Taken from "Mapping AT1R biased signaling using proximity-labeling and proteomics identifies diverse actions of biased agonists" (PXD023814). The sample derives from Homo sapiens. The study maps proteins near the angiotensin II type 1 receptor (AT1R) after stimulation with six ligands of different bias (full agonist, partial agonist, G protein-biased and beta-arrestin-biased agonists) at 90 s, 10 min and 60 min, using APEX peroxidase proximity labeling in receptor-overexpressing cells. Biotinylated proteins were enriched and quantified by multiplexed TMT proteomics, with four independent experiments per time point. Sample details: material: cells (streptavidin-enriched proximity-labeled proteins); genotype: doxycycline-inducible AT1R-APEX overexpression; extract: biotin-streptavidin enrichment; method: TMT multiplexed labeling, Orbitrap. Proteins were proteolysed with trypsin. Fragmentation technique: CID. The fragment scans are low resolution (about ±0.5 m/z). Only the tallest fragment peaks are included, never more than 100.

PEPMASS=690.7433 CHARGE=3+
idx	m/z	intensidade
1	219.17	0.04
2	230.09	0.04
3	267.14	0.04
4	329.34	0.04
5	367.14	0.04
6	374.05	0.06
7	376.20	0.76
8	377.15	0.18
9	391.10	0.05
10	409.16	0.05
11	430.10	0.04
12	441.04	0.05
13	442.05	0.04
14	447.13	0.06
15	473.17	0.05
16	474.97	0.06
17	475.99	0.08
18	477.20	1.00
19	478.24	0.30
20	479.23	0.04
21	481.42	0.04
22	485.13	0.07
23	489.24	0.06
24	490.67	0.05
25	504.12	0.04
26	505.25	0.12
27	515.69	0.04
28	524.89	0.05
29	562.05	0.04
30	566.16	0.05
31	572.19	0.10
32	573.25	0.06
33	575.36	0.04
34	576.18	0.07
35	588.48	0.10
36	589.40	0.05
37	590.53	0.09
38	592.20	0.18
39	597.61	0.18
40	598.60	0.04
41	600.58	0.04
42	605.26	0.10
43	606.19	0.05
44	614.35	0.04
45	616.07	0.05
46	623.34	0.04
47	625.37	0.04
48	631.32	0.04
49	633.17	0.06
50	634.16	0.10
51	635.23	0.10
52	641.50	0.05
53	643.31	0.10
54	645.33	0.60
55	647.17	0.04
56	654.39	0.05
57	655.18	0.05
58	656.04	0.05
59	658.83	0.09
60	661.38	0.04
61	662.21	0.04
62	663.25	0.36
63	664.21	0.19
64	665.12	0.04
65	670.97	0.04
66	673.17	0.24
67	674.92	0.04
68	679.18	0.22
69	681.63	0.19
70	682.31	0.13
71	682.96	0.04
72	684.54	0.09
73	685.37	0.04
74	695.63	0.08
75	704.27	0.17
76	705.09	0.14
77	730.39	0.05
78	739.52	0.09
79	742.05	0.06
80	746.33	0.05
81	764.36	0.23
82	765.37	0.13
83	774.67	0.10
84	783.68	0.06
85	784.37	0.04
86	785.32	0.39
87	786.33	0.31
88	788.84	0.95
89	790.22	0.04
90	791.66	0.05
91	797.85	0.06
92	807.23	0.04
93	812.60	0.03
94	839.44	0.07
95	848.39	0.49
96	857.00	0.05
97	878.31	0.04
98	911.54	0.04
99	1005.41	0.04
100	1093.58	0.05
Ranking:
- (tmt)-VWVGNPPLTLTWTK(tmt) [99%]
Modifications: a TMT 6/10/11-plex tag on the N-terminus and a TMT 6/10/11-plex tag on K14
Theoretical neutral mass: 2069.2079 Da
Precursor mass error: +0.1 ppm
Intensity explained: 45%
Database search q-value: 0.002
Source protein: Kin of IRRE-like protein 1 (KIRREL1, Q96J84)
Protein's organism: Homo sapiens
Termini: one end was not made by the enzyme
Order not shown by the fragments: V1-V3, G4-N5, P6-T9
Peaks accounted for: y1 (376.20) | y1 isotope (377.15) | y2 (477.20) | y2 isotope (478.24) | b9-H2O++ (588.48) | b9++ (597.61) | b3 (614.35) | y9++ or a4 (643.31) | y3-H2O or b10-H2O++ (645.33) | y3 (663.25) | y3 isotope (664.21) | b11++ (704.27) | y4-H2O (746.33) | y4 (764.36) | y4 isotope (765.37) | b5 (785.32) | b13++ (848.39)